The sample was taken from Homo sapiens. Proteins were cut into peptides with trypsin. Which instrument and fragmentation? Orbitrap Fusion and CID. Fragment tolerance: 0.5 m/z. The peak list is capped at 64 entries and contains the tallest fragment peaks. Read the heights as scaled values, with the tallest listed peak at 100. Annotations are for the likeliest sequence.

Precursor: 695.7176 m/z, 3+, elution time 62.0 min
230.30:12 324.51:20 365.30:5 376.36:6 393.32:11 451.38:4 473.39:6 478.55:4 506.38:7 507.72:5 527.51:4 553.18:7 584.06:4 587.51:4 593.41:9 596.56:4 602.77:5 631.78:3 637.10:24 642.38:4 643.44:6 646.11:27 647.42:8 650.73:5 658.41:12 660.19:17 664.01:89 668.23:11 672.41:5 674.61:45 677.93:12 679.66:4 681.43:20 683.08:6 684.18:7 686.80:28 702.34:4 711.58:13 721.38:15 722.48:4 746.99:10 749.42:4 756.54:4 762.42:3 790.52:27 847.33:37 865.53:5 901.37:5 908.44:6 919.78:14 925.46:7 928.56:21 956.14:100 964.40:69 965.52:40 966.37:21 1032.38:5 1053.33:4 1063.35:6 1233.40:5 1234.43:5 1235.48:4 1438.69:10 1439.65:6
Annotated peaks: 647.42 = y3, 324.51 = y3++, 762.42 = y4, 925.46 = y5, 1053.33 = y6, 584.06 = y7++, 683.08 = y9++, 711.58 = y10++, 746.99 = y11++, 790.52 = y12++, 847.33 = y13++, 393.32 = b1, 506.38 = b2, 593.41 = b3, 721.38 = b5, 1032.38 = b8, 1438.69 = b11, 956.14 = b13++, 908.44 = y5-NH3, 451.38 = b7-H2O++, 507.72 = b8-H2O++, 365.30 = a1, 722.48 = b5 isotope, 1439.65 = b11 isotope
Putative IDs:
* [+229.1629]-YLSAGPTLQYDK[+229.1629]DR (high)
Elemental formula: C88[13C]8H151N21[15N]2O28
Theoretical neutral mass: 2084.1308 Da
Precursor error: +0.1 ppm
Explained intensity: 36%
Bond coverage: 11 of 13
Species: Homo sapiens
Precursor neutral mass: 2084.131 Da
Order not shown by the fragments: P6-T7, K12-D13